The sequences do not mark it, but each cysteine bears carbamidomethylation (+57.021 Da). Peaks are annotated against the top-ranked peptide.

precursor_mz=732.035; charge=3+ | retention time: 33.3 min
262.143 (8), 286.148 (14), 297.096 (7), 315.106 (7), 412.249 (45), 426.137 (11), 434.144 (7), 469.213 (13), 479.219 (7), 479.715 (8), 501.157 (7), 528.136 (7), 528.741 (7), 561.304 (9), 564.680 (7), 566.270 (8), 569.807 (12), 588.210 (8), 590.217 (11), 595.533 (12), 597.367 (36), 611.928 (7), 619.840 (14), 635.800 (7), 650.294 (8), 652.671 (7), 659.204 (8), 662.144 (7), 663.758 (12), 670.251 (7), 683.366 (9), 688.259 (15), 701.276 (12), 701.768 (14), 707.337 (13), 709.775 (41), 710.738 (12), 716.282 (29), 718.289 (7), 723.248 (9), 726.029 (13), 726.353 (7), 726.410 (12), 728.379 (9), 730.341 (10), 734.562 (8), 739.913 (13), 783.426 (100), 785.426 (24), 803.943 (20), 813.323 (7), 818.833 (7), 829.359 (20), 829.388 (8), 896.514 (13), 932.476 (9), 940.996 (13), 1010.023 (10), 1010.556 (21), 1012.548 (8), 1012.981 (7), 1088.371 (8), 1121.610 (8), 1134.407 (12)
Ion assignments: y8+ 783.43, y4+ 412.25, y6+ 597.37, b6+ 716.28, y10+ 1010.56, y15++ 803.94, b7+ 829.36, p-H2O+++ 726.03, y9+ 896.51, y14++ 739.91, y11++ 569.81, y7+ 726.41, y13++ 683.37, y11-NH3++ 561.30, b5+ 588.21, p-NH3+++ 726.35, b3-H2O+ 297.10, b3+ 315.11
Likeliest peptide: GPCCLQLQVQNLGEGKPPAK
Estimated confidence: high, 99%
PTMs: only the fixed ones
Measured neutral mass: 2193.083 Da
Residues whose order the peaks leave open: G1-C3, C4-L5, Q8-V9, G15-K16, P17-K20

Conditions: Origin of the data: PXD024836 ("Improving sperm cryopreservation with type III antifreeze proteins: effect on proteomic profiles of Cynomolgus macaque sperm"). Proteolysis was carried out with trypsin. Acquisition instrument: timsTOF Pro.